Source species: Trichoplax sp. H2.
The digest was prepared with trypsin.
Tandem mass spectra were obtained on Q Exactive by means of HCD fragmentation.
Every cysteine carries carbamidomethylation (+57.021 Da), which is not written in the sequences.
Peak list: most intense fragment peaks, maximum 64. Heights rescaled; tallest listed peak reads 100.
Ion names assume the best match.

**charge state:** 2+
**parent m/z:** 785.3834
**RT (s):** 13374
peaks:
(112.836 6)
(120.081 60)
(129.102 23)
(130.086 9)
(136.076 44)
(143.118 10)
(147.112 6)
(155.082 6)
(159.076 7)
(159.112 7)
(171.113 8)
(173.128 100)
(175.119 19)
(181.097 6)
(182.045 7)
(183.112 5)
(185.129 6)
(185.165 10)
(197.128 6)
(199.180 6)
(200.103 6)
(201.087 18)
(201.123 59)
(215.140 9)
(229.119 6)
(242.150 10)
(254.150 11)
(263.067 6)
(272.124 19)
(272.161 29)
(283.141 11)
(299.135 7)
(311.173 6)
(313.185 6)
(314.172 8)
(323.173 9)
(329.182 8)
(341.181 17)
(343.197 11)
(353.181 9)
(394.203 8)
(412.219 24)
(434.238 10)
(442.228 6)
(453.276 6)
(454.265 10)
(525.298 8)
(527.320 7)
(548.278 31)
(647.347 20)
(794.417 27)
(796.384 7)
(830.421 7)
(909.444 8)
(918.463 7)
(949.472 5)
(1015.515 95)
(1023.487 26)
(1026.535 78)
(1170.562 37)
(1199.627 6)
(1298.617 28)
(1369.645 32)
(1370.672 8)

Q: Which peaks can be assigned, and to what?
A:
y1	175.12
y4	434.24
y5	548.28
y6	647.35
y7	794.42
y8	909.44
y9	1023.49
y10	1170.56
y12	1298.62
y13	1369.65
b2	201.12
b3	272.16
b4	329.18
b2-H2O	183.11
b3-H2O	254.15
b4-H2O	311.17
a2	173.13
internal VA-CO	143.12
internal SA	159.08
internal VA	171.11
internal AGA	200.10
imm. F	120.08

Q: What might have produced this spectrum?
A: TVAGAFNDFVNSATR, confident, 99%

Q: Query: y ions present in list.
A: y1, y4, y5, y6, y7, y8, y9, y10, y12 and y13.

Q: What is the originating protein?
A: Phosphatidylinositol-3-phosphatase SAC1 (TRIADDRAFT_24656, B3RV87, Trichoplax adhaerens), residues 420 to 434.

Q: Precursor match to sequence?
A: The mass error is -3.9 ppm, as the calculated m/z is 785.3864.